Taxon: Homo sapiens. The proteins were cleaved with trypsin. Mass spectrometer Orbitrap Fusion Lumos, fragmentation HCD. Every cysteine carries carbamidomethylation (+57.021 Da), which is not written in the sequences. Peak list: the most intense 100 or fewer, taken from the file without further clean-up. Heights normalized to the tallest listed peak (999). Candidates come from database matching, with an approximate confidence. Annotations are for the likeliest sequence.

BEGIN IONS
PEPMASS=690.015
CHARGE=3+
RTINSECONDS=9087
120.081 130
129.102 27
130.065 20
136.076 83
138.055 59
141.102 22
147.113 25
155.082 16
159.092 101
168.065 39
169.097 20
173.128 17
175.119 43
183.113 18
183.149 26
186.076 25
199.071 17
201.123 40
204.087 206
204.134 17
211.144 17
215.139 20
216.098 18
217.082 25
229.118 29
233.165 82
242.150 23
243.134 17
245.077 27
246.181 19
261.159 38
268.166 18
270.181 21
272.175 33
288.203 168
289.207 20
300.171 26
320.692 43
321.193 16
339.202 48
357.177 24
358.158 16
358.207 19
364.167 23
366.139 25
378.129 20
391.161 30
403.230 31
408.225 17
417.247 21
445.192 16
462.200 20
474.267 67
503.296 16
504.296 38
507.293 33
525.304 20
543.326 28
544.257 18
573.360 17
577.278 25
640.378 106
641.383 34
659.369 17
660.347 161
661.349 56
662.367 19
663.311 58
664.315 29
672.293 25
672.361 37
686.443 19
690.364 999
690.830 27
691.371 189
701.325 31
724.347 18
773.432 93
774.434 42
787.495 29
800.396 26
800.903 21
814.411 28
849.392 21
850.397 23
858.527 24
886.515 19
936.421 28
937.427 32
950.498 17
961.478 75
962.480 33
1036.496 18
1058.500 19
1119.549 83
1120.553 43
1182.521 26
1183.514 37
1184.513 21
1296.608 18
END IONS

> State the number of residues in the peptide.
17 residues in total.

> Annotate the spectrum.
y1 +R at 175.119 | y2 +L at 288.203 | y3 +N(+0.98) at 403.230 | y4 +A at 474.267 | y5 +W at 660.347 | y6 +I at 773.432 | y7 +I at 886.515 | b3 +LGV at 270.181 | b4 +F at 417.247 | b5 +C at 577.278 | b6 +F at 724.347 | b10 at 1182.521 | ENI internal at 357.177 | immonium F at 120.081 | immonium W at 159.092 | y2 13C at 289.207 | y5 13C at 661.349 | y6 13C at 774.434

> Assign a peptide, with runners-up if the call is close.
  LGVFCFSQENIIWAN(+0.98)LR - high, 99%